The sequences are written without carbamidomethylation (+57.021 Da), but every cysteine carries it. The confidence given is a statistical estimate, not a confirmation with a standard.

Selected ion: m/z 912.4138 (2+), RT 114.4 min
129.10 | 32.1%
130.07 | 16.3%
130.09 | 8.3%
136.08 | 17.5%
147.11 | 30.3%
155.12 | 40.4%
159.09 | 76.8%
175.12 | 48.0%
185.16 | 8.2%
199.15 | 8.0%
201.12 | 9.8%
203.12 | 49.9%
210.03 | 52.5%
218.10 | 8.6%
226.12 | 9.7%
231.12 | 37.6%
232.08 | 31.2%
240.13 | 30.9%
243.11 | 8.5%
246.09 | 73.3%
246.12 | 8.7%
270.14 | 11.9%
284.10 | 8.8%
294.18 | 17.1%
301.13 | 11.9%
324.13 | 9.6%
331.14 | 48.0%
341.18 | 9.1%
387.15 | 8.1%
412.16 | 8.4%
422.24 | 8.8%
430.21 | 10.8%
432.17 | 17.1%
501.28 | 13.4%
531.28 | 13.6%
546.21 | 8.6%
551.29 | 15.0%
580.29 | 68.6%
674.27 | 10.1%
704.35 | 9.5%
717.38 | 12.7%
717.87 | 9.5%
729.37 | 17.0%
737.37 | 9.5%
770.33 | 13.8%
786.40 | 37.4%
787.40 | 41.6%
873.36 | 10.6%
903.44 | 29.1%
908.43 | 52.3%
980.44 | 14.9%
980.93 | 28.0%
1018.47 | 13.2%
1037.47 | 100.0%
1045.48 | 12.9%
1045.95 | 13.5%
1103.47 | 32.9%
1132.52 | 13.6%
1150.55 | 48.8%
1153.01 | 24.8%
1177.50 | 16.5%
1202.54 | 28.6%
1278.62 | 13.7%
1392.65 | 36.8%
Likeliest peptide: MNWNQIEGNWEQFK, probability 99%
Molecular formula: C82H114N22O24S
Calculated mass: 1822.8097 Da
Precursor error: +1.8 ppm
Cleavages seen: 11 of 13
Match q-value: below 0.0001
Observed mass: 1822.813 Da
Stretches of unproven order: M1-N2, G8-N9
Fragment annotation: y1-H2O (129.10), y1-NH3 (130.09), y1 (147.11), W immonium (159.09), a2 (218.10), b2 (246.09), y2 (294.18), y3 (422.24), b3 (432.17), b4 (546.21), y4 (551.29), b5 (674.27), y5 (737.37), b6-NH3 (770.33), y7 (908.43), y8 (1037.47), y9 (1150.55), y10 (1278.62), y11 (1392.65)

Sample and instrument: Digestion of the proteins employed trypsin. Run on Q Exactive.